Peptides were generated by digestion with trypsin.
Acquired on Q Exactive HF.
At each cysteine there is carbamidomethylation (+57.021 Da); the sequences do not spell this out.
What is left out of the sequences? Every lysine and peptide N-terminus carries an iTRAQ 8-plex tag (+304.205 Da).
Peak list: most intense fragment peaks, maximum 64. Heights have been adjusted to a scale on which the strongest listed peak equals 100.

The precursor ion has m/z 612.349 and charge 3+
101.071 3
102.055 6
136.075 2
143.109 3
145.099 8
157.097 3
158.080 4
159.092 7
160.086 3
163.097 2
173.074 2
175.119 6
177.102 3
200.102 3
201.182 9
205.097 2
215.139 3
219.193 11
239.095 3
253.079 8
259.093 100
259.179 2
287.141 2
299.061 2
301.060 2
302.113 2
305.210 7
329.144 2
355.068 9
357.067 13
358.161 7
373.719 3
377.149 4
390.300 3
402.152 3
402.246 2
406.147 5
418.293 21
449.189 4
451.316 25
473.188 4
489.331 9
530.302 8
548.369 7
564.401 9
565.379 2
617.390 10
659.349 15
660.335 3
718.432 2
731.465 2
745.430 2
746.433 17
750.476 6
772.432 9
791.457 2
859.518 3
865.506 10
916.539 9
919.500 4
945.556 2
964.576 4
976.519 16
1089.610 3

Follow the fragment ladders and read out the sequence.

Converting the precursor at m/z 612.349 (3+) to neutral mass gives 1834.025 Da.

y ions read from the C-terminal end; the starting point is water plus a proton (19.018):
y1 175.119: +156.101 = R
y3 402.246: +227.127 = a gap consistent with A + R, or L/I + N, or Q + V
y4 530.302: +128.056 = Q
y5 659.349: +129.047 = E
y6 772.432: +113.083 = L/I
y7 919.500: +147.068 = F
y8 976.519: +57.019 = G
y9 1089.610: +113.091 = L/I
MH+ minus the last y ion: 745.42 = a gap, not read here

b series read N-terminus first; origin at a proton (1.007):
b1 418.293: +417.286 = L/I with the terminal +304.21
b2 489.331: +71.038 = A
b3 617.390: +128.059 = Q
b4 746.433: +129.043 = E
b5 859.518: +113.085 = L/I
b6 916.539: +57.021 = G

Combined: LAQELGFLEQ<gap 227.127>R. These steps give only the mass of each gap. L = Leu or Ile.

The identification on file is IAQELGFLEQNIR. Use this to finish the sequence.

227.127 Da is NI, whose residues add up to 227.127.
Total: 1834.026 Da calculated, 1834.025 Da from the precursor.

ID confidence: 99%
Ion assignments:
- Imm-Q, 101.071
- Imm-E, 102.055
- y(1), 175.119
- cleaved tag, 305.210
- int AQE, 329.144
- a(1), 390.300
- y(3), 402.246
- b(1), 418.293
- b(2), 489.331
- y(4), 530.302
- b(3), 617.390
- y(5), 659.349
- b(4), 746.433
- y(6), 772.432
- b(5), 859.518
- b(6), 916.539
- y(7), 919.500
- y(8), 976.519
- y(9), 1089.610